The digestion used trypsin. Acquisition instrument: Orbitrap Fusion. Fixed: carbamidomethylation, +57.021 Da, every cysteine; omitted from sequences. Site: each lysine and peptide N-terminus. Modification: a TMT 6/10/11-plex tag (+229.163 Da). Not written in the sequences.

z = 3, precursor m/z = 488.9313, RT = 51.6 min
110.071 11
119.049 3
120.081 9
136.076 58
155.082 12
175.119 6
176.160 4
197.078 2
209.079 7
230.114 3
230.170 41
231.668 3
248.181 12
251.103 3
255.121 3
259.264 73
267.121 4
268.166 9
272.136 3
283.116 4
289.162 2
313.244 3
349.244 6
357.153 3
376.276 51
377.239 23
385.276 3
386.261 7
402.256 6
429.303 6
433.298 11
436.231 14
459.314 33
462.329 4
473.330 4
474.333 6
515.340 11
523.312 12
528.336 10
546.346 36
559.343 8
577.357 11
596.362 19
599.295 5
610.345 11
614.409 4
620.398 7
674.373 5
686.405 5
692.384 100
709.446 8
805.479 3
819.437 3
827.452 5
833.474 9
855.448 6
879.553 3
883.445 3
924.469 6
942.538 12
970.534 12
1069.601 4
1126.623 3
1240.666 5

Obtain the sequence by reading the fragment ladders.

The precursor at m/z 488.9313, charge 3+, has a neutral mass of 1463.772 Da.

y ladder, read from the C-terminal end, beginning with water plus a proton (19.018):
y1 376.276: +357.258 = K(+229.16)
y2 523.312: +147.036 = M(+15.99)
y3 610.345: +87.033 = S
Gap between the last y ion and the whole peptide (MH+): 854.43 = residues left unassigned

b ions in order from the N-terminus, measured from a proton (1.007):
b1 377.239: +376.232 = F with the terminal +229.16
b3 577.357: +200.118 = possibly L/I + S, or T + V
b4 692.384: +115.027 = D
b5 855.448: +163.064 = Y
From the end of the b ladder to the whole peptide (MH+, less water): 591.32 = residues left unassigned

What the steps support is F<200.118>DYSM[Oxidation]K; they leave the rest open.

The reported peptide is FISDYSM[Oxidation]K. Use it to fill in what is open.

200.118 = IS (calculated 200.116)
The peptide's calculated mass is 1463.774 Da.

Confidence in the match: very strong
Labelled peaks:
692.384	b4
136.076	immonium Y
376.276	y1
230.170	cleaved tag
546.346	y3-CH4SO
459.314	y2-CH4SO
377.239	b1
523.312	y2
577.357	b3
610.345	y3
120.081	immonium F
559.343	b3-H2O
855.448	b5
924.469	b6-H2O
349.244	a1
827.452	a5
674.373	b4-H2O
462.329	a2